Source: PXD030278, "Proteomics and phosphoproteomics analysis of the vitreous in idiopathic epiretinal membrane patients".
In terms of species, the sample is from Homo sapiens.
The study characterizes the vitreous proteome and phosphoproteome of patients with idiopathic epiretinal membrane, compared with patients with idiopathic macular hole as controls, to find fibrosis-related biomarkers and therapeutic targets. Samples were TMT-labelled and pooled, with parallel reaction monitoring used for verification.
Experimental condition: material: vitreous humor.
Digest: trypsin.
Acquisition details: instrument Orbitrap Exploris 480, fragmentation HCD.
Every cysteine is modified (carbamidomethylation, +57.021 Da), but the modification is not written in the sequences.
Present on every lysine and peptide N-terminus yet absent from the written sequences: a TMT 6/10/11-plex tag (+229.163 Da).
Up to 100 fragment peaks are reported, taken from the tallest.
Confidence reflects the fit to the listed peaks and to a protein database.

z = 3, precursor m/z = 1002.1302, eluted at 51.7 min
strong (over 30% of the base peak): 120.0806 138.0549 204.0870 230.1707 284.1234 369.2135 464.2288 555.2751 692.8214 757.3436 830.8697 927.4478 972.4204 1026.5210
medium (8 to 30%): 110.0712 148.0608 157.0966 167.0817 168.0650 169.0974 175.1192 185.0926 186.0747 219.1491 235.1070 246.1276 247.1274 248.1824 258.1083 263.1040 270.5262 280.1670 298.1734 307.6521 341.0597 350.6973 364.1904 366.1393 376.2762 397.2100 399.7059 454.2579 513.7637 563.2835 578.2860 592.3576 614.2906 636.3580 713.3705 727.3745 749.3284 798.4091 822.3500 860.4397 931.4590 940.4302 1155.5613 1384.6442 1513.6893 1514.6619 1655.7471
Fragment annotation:
148.0608,y1 +E
247.1274,y2 +V
454.2579,b2 +SH
614.2906,b3 +C
307.6521,b3++
727.3745,b4 +I
364.1904,b4++
798.4091,b5 +A
399.7059,b5++
927.4478,b6 +E
464.2288,b6++
1026.5210,b7 +V
513.7637,b7++
1155.5613,b8 +E
578.2860,b8++
1384.6442,b10 +ND
692.8214,b10++
1513.6893,b11 +E
757.3436,b11++
830.8697,b12++ +M(+15.99)
972.4204,b15++ +PAD
822.3500,b12-NH3++
157.0966,PS-CO internal
167.0817,PS-H2O internal
169.0974,PA internal
185.0926,PS internal
235.1070,DF-CO internal
258.1083,AAD internal
263.1040,DF internal
280.1670,LPS-H2O internal
284.1234,PAD internal
298.1734,LPS internal
369.2135,PSLA internal
397.2100,PADL internal
555.2751,PSLAAD internal
110.0712,imm(H)
120.0806,imm(F)
230.1707,cleaved tag
Leading candidate: SHCIAEVENDEM(+15.99)PADLPSLAADFVE - 95%
Modifications: oxidation on M12
Explained intensity: 74%
Bond coverage: 13 of 24
Protein: Albumin (ALB, P02768)
Protein positions: 311-335
Taxon: Homo sapiens
Cleavage: one end was not made by the enzyme
Order taken from the database: S1-H2, N9-D10, P13-D15, L16-F23